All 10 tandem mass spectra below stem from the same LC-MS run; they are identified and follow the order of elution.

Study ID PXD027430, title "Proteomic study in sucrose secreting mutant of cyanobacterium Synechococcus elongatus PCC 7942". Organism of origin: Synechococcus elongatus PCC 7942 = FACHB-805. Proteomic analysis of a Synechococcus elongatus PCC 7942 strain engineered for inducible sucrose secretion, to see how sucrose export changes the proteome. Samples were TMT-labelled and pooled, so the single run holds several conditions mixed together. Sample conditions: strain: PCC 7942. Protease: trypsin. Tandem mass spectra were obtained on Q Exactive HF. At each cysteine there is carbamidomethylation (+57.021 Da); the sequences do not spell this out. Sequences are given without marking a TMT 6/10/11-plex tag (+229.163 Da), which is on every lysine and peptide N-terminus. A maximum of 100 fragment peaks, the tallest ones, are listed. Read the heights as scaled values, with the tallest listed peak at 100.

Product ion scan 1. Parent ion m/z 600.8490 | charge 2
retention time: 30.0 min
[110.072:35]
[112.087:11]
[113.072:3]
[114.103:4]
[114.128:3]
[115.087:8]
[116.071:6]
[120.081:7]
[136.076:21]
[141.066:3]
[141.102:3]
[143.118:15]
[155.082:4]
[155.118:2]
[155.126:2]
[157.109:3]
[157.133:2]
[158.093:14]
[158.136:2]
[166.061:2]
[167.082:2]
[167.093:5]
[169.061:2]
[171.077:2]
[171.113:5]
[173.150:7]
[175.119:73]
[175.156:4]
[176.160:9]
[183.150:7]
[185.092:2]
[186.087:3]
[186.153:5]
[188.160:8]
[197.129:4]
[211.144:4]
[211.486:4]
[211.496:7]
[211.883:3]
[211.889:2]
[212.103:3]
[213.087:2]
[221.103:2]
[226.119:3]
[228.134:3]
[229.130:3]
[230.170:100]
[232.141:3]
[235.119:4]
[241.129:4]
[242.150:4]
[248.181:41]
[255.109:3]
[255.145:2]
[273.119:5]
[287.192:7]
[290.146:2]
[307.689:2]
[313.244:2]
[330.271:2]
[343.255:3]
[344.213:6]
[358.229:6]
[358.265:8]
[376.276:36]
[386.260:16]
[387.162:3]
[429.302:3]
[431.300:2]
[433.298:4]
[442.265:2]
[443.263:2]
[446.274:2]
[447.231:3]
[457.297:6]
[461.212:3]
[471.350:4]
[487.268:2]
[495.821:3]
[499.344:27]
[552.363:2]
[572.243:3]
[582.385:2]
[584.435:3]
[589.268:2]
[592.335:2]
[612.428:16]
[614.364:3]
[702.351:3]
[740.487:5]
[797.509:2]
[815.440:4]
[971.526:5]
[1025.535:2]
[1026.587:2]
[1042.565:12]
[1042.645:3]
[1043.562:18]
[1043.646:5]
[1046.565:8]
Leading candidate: GVLIQGNDR [firm, 99%]
Fragment assignments:
112.087,imm(R-NH3)
157.109,y_1-H2O
158.093,y_1-NH3
175.119,y_1
230.170,intact tag
273.119,y_2-NH3
287.192,b_1
290.146,y_2
358.265,a_2
386.260,b_2
387.162,y_3-NH3
461.212,y_4
471.350,a_3
499.344,b_3
572.243,y_5-NH3
584.435,a_4
589.268,y_5
592.335,prec-NH3^2
612.428,b_4
702.351,y_6
740.487,b_5
797.509,b_6
815.440,y_7
1026.587,b_8

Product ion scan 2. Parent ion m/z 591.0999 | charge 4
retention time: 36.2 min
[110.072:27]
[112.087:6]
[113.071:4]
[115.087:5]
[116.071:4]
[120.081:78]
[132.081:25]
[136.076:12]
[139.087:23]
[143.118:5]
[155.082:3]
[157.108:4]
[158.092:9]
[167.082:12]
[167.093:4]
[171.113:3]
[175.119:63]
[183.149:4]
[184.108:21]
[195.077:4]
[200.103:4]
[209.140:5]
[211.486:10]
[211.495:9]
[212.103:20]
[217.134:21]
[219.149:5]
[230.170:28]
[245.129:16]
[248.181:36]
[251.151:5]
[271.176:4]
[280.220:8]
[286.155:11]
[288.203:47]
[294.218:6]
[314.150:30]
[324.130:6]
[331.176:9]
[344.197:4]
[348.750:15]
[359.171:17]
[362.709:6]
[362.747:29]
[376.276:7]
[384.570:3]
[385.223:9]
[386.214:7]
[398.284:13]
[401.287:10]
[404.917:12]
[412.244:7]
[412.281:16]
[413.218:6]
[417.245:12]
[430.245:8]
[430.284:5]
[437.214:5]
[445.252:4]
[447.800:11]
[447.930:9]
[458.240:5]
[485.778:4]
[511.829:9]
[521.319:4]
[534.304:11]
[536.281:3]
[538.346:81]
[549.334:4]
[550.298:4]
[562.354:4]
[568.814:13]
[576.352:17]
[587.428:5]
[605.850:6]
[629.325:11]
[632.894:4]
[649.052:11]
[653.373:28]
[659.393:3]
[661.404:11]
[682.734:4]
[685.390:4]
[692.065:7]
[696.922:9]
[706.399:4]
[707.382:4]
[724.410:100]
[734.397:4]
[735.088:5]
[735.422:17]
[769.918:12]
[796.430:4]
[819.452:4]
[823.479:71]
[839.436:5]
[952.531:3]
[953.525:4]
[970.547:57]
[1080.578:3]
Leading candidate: KHVAQEIGAIARPDEIR [firm, 99%]
Fragment assignments:
110.072,imm(H)
112.087,imm(R-NH3)
157.108,y_1-H2O
158.092,y_1-NH3
175.119,y_1
230.170,intact tag
271.176,y_2-NH3
288.203,y_2
294.218,b_1^2
362.747,b_2^2
384.570,b_6^3
412.281,b_3^2
417.245,y_3
447.800,b_4^2
511.829,b_5^2
576.352,b_6^2
587.428,b_1
605.850,y_11^2
629.325,y_5
632.894,b_7^2
649.052,b_14^3
661.404,b_8^2
692.065,b_15^3
696.922,b_9^2
734.397,y_13^2
769.918,y_14^2
819.452,y_15^2
839.436,y_7-NH3
1080.578,y_10-NH3

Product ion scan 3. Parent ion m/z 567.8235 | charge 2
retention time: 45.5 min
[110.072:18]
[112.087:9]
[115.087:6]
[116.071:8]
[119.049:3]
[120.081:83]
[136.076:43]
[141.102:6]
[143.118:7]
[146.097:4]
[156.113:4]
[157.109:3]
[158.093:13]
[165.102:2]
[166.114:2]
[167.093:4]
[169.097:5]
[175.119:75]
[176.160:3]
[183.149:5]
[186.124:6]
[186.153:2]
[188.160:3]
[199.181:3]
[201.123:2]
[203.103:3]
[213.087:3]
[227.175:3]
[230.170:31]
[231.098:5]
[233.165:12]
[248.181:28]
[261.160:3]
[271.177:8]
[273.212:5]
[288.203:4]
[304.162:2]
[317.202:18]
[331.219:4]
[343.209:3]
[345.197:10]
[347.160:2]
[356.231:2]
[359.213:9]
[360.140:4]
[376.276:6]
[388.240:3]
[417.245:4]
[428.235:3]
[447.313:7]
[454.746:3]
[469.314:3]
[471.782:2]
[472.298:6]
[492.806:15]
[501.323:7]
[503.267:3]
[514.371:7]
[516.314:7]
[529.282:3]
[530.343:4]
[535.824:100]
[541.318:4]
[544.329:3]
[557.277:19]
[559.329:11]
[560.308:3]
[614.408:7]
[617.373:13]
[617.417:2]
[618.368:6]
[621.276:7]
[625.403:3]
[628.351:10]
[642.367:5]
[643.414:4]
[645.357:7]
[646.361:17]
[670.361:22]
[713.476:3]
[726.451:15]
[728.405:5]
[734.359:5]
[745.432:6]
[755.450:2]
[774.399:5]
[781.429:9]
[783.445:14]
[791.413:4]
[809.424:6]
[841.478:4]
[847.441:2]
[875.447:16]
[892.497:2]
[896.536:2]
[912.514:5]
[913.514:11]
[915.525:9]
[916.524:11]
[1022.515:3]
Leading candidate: DM(ox)EIILR [firm, 99%]
Fragment assignments:
112.087,imm(R-NH3)
157.109,y_1-H2O
158.093,y_1-NH3
175.119,y_1
230.170,intact tag
271.177,y_2-NH3
288.203,y_2
317.202,a_1
345.197,b_1
428.235,b_2-CH4SO
514.371,y_4
535.824,prec-CH4SO^2
557.277,b_3-CH4SO
621.276,b_3
625.403,y_5-H2O
643.414,y_5
670.361,b_4-CH4SO
726.451,y_6-CH4SO
734.359,b_4
783.445,b_5-CH4SO
847.441,b_5
896.536,b_6-CH4SO

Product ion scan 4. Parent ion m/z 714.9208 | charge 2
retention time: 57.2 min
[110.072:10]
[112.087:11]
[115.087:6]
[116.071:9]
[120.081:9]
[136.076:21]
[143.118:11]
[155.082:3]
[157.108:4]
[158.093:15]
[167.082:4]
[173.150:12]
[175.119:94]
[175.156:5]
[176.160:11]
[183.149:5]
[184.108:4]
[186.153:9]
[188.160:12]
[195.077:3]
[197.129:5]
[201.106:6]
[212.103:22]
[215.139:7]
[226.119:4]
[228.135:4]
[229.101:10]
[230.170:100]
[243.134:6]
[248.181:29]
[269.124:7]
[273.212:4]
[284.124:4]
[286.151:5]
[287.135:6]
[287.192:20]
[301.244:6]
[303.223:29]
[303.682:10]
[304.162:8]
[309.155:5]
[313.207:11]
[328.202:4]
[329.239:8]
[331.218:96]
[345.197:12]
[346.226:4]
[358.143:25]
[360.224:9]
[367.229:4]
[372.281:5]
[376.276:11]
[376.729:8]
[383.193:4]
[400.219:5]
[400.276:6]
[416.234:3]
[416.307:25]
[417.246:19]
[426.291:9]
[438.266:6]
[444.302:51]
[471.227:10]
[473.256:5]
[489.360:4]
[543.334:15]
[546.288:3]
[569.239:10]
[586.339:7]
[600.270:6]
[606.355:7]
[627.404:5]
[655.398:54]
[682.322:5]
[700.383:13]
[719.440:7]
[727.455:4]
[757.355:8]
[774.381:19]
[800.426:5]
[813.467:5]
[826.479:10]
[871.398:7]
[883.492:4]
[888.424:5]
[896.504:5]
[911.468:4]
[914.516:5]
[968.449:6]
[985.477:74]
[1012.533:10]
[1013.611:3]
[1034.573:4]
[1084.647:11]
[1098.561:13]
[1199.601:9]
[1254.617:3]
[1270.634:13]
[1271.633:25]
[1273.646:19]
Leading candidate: DAGLNLTLVQR [firm, 99%]
Fragment assignments:
112.087,imm(R-NH3)
157.108,y_1-H2O
158.093,y_1-NH3
175.119,y_1
230.170,intact tag
286.151,y_2-NH3
345.197,b_1
416.234,b_2
473.256,b_3
586.339,b_4
700.383,b_5
813.467,b_6
826.479,y_7-NH3
896.504,b_7-H2O
914.516,b_7
1013.611,y_9
1084.647,y_10
Probable co-eluting peptide: TIPNPMELER (2+), giving y_2 304.162, y_3 417.246, b_2 444.302, y_4 546.288, b_4 655.398, y_6 774.381, b_6 883.492, y_7 888.424, y_8 985.477, b_7 1012.533, y_9 1098.561

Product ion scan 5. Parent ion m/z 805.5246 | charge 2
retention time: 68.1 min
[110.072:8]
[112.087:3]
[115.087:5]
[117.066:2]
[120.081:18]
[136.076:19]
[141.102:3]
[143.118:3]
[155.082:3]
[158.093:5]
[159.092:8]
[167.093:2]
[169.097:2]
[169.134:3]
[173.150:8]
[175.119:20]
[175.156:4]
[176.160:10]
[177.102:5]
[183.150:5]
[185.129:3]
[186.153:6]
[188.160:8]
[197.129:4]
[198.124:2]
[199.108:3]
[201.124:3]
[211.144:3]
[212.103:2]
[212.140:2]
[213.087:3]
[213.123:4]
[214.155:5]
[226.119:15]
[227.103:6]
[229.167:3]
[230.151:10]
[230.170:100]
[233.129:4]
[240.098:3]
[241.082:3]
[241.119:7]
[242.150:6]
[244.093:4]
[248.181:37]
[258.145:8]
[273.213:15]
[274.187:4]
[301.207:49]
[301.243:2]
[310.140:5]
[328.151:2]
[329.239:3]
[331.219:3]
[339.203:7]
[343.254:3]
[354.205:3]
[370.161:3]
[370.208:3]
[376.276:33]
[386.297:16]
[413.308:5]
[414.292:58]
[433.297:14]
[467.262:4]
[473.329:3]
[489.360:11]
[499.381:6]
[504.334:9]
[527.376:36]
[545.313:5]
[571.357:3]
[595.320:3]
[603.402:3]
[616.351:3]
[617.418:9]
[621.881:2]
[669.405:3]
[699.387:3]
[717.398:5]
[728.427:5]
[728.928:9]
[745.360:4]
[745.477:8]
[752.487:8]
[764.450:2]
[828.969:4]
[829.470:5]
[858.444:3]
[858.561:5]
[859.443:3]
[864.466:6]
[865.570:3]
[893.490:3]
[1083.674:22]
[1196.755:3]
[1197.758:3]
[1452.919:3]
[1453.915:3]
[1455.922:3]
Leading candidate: AILPQIQQLK [firm, 99%]
Fragment assignments:
230.170,intact tag
273.213,a_1
301.207,b_1
339.203,int(LPQ)
370.208,int(QIQ)
376.276,y_1
386.297,a_2
414.292,b_2
467.262,int(PQIQ)
489.360,y_2
499.381,a_3
527.376,b_3
595.320,int(PQIQQ)
617.418,y_3
745.477,y_4
752.487,b_5
858.561,y_5
865.570,b_6
1083.674,y_7
1196.755,y_8
1197.758,y_8 13C

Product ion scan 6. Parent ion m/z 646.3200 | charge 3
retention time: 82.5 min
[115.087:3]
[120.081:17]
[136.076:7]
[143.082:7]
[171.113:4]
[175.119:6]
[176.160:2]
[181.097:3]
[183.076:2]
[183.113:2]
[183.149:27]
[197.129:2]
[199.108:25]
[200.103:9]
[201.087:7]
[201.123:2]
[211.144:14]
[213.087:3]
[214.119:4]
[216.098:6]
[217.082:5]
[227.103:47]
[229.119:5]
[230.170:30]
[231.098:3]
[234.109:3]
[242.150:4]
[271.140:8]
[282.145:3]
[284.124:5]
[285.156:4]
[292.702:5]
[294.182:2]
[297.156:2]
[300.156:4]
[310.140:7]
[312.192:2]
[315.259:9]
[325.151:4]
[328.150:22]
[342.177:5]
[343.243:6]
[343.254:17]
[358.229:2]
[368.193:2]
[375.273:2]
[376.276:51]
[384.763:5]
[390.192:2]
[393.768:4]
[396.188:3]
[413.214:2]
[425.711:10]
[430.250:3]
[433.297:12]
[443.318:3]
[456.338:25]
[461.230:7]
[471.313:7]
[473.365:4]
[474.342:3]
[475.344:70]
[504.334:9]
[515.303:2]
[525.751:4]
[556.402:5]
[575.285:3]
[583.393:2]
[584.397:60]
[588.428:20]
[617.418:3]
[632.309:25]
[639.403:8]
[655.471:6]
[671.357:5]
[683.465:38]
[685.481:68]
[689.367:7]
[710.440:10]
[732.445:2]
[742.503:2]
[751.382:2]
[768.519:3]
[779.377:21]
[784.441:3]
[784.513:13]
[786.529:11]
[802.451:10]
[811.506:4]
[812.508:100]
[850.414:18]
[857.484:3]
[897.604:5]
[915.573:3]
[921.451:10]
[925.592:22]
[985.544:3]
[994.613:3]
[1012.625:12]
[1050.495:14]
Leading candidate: AESDFAAEVAAQAAAAQS [good, 90%]
Fragment assignments:
120.081,imm(F)
216.098,y_2-H2O
217.082,y_2-NH3
230.170,intact tag
234.109,y_2
430.250,b_2
632.309,b_4
751.382,a_5
779.377,b_5
850.414,b_6
921.451,b_7
1050.495,b_8
Probable co-eluting peptide: ILQVEIPETPIVK (3+), giving y_1 376.276, b_2 456.338, y_2 475.344, b_3 584.397, y_3 588.428, b_4 683.465, y_4 685.481, y_5 786.529, b_5 812.508, y_6 915.573, b_6 925.592, y_7 1012.625

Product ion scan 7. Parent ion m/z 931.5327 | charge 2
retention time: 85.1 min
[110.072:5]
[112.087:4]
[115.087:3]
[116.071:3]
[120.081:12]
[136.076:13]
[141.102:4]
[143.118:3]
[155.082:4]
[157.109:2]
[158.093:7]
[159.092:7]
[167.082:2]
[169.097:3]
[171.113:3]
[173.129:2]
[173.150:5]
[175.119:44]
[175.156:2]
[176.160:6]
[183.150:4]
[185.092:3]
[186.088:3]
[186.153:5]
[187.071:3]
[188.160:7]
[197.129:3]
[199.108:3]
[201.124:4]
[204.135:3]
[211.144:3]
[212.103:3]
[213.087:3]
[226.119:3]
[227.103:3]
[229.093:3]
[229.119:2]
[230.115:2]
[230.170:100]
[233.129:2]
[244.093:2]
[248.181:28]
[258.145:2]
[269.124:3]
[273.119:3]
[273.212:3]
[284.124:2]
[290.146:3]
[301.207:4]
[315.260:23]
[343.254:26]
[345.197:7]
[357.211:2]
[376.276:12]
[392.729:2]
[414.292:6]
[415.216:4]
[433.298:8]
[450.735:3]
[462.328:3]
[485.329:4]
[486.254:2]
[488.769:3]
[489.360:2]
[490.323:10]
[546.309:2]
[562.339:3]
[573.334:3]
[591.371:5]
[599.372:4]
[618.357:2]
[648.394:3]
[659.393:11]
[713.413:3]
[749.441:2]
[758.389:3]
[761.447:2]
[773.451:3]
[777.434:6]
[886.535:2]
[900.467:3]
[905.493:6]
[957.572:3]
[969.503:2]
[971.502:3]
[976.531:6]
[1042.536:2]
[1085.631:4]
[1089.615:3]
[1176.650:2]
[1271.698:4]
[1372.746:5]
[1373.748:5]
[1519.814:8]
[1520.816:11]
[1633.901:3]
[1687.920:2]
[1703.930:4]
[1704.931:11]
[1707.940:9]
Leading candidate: IFTGEQALSLGLIDR [firm, 99%]
Fragment assignments:
112.087,imm(R-NH3)
120.081,imm(F)
157.109,y_1-H2O
158.093,y_1-NH3
175.119,y_1
230.170,intact tag
258.145,int(SLG)
273.119,y_2-NH3
290.146,y_2
315.260,a_1
343.254,b_1
462.328,a_2
490.323,b_2
573.334,y_5
591.371,b_3
648.394,b_4
749.441,a_5
773.451,y_7
777.434,b_5
886.535,y_8
905.493,b_6
957.572,y_9
976.531,b_7
1085.631,y_10
1089.615,b_8
1176.650,b_9
1271.698,y_12
1372.746,y_13
1373.748,y_13 13C
1519.814,y_14
1520.816,y_14 13C
Probable co-eluting peptide: ALANNADSLVNGAANAVYSKFPYTTSTPGNNFASTPEGK (5+), giving y_1 376.276, b_2 414.292, y_2 433.298, b_3 485.329, y_3 562.339, b_4 599.372, y_4 659.393, b_5 713.413

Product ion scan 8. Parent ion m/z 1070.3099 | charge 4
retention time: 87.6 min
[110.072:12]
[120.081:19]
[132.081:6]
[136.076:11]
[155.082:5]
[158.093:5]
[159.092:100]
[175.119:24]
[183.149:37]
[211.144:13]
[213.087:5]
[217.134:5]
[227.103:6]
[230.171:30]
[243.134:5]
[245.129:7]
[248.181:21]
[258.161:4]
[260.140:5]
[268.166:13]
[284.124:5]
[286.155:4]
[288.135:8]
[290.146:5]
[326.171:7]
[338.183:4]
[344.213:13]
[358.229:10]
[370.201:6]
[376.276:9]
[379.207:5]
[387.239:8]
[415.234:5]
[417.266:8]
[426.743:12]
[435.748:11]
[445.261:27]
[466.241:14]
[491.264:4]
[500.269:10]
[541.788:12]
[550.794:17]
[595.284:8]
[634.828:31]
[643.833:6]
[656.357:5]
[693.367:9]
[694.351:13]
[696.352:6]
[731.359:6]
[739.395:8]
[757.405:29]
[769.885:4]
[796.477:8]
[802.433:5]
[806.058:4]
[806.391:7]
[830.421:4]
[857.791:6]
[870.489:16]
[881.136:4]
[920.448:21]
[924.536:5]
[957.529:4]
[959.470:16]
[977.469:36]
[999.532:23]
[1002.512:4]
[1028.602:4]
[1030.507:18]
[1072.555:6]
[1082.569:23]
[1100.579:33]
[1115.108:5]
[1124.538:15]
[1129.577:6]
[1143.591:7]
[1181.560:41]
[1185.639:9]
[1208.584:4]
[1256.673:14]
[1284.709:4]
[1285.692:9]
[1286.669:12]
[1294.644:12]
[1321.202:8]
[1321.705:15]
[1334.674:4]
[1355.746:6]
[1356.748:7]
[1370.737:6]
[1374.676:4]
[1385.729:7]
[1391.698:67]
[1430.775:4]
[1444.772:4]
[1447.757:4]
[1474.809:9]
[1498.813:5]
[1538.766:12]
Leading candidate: NTPGGTLETWVIIPRPHENVEAVFPIGFGPEVEQYR [firm, 99%]
Fragment assignments:
110.072,imm(H)
120.081,imm(F)
136.076,imm(Y)
155.082,int(PG)
158.093,y_1-NH3
159.092,imm(W)
175.119,y_1
183.149,int(IP-CO)
211.144,int(IP)
217.134,int(FP-CO)
227.103,int(PE)
230.171,intact tag
243.134,int(LE)
245.129,int(FP)
258.161,int(WV-CO)
260.140,int(TW-CO)
268.166,int(PIG)
284.124,int(GPE)
286.155,int(WV)
288.135,int(TW)
326.171,int(PEV)
338.183,y_2
344.213,b_1
415.234,int(AVFP)
417.266,a_2
445.261,b_2
466.241,y_3
595.284,y_4
656.357,b_5
694.351,y_5
696.352,y_12^2
731.359,int(PRPHEN)
739.395,b_6-H2O
757.405,b_6
769.885,y_13^2
870.489,b_7
881.136,b_22^3
920.448,y_7
977.469,y_8
999.532,b_8
1082.569,b_9-H2O
1100.579,b_9
1124.538,y_9
1181.560,y_10
1285.692,b_21^2
1286.669,b_10
1294.644,y_11
1321.202,b_22^2
1321.705,b_22^2 13C
1370.737,b_23^2
1374.676,y_12-NH3
1385.729,b_11
1391.698,y_12
1498.813,b_12
1538.766,y_13

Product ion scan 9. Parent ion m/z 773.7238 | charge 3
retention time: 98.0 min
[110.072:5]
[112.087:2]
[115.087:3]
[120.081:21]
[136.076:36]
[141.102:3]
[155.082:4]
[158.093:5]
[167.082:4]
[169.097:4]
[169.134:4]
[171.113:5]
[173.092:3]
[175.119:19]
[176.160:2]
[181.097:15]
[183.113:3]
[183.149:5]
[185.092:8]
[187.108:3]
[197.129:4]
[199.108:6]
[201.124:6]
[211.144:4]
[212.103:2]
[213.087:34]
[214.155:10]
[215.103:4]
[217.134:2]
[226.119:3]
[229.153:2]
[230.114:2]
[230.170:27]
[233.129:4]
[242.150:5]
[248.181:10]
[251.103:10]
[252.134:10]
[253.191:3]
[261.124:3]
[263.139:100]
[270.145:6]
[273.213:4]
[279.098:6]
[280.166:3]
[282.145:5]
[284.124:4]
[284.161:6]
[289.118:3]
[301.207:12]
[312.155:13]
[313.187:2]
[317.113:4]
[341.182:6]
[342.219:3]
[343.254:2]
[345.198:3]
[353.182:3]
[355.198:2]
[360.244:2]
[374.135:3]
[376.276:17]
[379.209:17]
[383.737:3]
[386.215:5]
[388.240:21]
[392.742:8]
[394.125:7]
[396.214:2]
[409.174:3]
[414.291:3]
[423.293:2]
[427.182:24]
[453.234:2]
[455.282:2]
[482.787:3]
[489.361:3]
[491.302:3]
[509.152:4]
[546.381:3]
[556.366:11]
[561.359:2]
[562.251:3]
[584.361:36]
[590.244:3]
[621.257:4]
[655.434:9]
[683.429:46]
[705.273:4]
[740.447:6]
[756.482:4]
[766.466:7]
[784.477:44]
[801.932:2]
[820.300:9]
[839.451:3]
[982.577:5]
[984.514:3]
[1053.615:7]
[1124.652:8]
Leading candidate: ASPVVTPTAAPDVDYDDIPF [good, 90%]
Fragment assignments:
120.081,imm(F)
136.076,imm(Y)
141.102,int(AP-CO)
155.082,int(TA-H2O)
167.082,int(SP-H2O)
169.097,int(AP)
169.134,int(PV-CO)
171.113,int(TP-CO)
173.092,int(TA)
181.097,int(TP-H2O)
183.113,int(VT-H2O)
183.149,int(IP-CO)
185.092,int(SP)
187.108,int(DV-CO)
197.129,int(PV)
199.108,int(TP)
201.124,int(VT)
211.144,int(IP)
213.087,int(PD)
215.103,int(DV)
230.170,intact tag
251.103,int(DY-CO)
252.134,int(PTA-H2O)
263.139,y_2
270.145,int(PTA)
273.213,a_1
279.098,int(DY)
284.124,int(APD)
284.161,int(SPV)
301.207,b_1
312.155,int(PDV)
341.182,int(PTAA)
360.244,a_2
388.240,b_2
394.125,int(DYD)
427.182,int(PDVD)
509.152,int(DYDD)
556.366,a_4
584.361,b_4
590.244,int(PDVDY)
655.434,a_5
683.429,b_5
705.273,int(PDVDYD)
756.482,a_6
766.466,b_6-H2O
784.477,b_6
982.577,b_8
1053.615,b_9
1124.652,b_10

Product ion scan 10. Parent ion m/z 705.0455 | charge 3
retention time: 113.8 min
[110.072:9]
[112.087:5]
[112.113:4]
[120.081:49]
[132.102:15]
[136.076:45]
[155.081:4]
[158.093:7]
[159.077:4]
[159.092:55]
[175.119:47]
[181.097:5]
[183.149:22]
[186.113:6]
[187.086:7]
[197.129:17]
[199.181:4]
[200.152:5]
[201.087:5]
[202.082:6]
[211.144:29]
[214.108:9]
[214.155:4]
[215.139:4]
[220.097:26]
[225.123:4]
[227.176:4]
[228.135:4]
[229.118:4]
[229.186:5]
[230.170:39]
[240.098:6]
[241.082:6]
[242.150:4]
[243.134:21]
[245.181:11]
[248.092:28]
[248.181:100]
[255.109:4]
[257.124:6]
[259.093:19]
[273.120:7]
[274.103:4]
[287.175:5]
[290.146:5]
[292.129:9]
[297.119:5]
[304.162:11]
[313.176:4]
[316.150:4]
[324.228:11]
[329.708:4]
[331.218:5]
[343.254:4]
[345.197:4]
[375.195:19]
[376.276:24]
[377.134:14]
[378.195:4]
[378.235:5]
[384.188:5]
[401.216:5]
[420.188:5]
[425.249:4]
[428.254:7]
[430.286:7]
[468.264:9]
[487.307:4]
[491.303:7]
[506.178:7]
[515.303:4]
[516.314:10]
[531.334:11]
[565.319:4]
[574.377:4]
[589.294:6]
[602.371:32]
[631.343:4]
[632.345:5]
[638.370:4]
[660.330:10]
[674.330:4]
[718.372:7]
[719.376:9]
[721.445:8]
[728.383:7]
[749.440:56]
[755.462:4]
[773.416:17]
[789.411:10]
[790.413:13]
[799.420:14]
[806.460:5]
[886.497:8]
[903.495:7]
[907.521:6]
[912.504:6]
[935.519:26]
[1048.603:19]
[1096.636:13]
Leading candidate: TVTAFWLYQQLNSAEL [firm, 99%]
Fragment assignments:
120.081,imm(F)
132.102,y_1
136.076,imm(Y)
159.092,imm(W)
230.170,intact tag
243.134,y_2-H2O
255.109,int(NSA-H2O)
273.120,int(NSA)
331.218,b_1
420.188,int(YQQ)
430.286,b_2
531.334,b_3
574.377,a_4
602.371,b_4
721.445,a_5
749.440,b_5
907.521,a_6
935.519,b_6
1048.603,b_7